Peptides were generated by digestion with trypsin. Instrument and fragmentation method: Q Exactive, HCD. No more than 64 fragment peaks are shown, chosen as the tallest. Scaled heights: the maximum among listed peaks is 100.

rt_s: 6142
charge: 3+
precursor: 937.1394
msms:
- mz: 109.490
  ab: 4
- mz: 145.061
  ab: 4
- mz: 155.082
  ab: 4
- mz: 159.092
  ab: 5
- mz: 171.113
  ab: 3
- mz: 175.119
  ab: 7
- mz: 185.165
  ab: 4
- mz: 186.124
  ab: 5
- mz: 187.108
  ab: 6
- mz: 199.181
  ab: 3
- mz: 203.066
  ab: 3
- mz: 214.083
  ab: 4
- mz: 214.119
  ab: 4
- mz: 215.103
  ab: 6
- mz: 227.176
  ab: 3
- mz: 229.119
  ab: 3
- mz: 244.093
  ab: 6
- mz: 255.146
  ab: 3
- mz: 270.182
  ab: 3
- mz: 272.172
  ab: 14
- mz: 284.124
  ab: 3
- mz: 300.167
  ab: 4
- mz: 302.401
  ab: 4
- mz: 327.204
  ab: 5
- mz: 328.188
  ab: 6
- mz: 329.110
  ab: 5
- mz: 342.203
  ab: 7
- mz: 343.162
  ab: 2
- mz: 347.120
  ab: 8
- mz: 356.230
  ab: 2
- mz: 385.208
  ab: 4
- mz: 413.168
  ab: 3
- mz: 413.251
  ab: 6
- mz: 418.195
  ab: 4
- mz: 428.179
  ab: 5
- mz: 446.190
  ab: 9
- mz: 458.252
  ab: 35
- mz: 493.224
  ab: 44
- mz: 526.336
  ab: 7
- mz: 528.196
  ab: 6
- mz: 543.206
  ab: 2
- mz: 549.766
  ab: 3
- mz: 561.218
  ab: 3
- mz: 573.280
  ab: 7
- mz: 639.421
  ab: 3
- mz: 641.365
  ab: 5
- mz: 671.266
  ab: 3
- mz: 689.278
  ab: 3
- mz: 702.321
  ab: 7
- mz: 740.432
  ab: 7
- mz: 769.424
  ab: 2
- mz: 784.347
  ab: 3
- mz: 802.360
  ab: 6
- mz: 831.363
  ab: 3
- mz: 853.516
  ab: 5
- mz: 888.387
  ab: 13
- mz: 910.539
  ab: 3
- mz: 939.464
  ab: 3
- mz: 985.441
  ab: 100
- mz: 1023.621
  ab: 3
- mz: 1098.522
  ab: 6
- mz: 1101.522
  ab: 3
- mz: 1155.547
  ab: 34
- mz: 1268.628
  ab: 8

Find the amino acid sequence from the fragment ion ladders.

A precursor at m/z 937.1394 with charge 3+ means a neutral mass of 2808.396 Da.

y ladder, starting at 19.018 for water plus a proton, read from the C-terminus:
y1 175.119: +156.101 = R
y2 272.172: +97.053 = P
y3 458.252: +186.080 = W
y4 573.280: +115.028 = D
y5 702.321: +129.041 = E
y6 831.363: +129.042 = E
y7 888.387: +57.024 = G
y8 985.441: +97.054 = P
y9 1098.522: +113.081 = L/I
y10 1155.547: +57.025 = G
y11 1268.628: +113.081 = L/I
From the end of the y ladder to the whole peptide (MH+): 1540.78 = a gap that this step does not resolve

From a start of one proton (1.007), the b ions read from the N-terminal end:
b2 145.061: +144.054 = a gap, perhaps G + S
b4 347.120: +202.059 = a gap, perhaps A + M, or D + S
b5 446.190: +99.070 = V
b6 561.218: +115.028 = D
b7 689.278: +128.060 = Q
b8 802.360: +113.082 = L/I
b10 1101.522: +299.162 = a gap, perhaps L/I + W

From b 1101.522, y 1268.628 and the neutral mass: 440.26 = a gap that this step does not resolve

Result: [gap 144.054][gap 202.059]VDQL[gap 299.162][gap 440.26]LGLPGEEDWPR, incomplete where a mass is shown. Read L as L or I.

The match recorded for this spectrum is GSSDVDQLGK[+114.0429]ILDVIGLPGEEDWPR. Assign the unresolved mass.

144.054 Da is GS, whose residues add up to 144.053.
202.059 Da is SD, whose residues add up to 202.059.
299.162 Da is GK[+114.0429], whose residues add up to 299.159.
440.26 Da is ILDV, whose residues add up to 440.263.
Its calculated mass is 2808.393 Da, and the precursor gives 2808.396.

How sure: secure, 99%
Peaks accounted for:
ion	m/z
y1	175.12
y2	272.17
y3	458.25
y4	573.28
y5	702.32
y6	831.36
y7	888.39
y8	985.44
y8++	493.22
y9	1098.52
y9++	549.77
y10	1155.55
y11	1268.63
b2	145.06
b4	347.12
b5	446.19
b6	561.22
b7	689.28
b8	802.36
b10	1101.52
y2-NH3	255.15
b3-H2O	214.08
b4-H2O	329.11
b5-H2O	428.18
b6-H2O	543.21
b7-H2O	671.27
b8-H2O	784.35
a5	418.20
int. PG	155.08
int. LG	171.11
int. DV-CO	187.11
int. IL-CO	199.18
int. SD	203.07
int. DV	215.10
int. IL	227.18
int. LD	229.12
int. DQ	244.09
int. VIG	270.18
int. PGE	284.12
int. GK[+114.0429]	300.17
int. LDV	328.19
int. ILD	342.20
int. VDQ	343.16
int. K[+114.0429]I	356.23
int. DVIG	385.21
int. PGEE	413.17
int. LGK[+114.0429]	413.25
int. LGK[+114.0429]I	526.34
int. PGEED	528.20
immonium W	159.09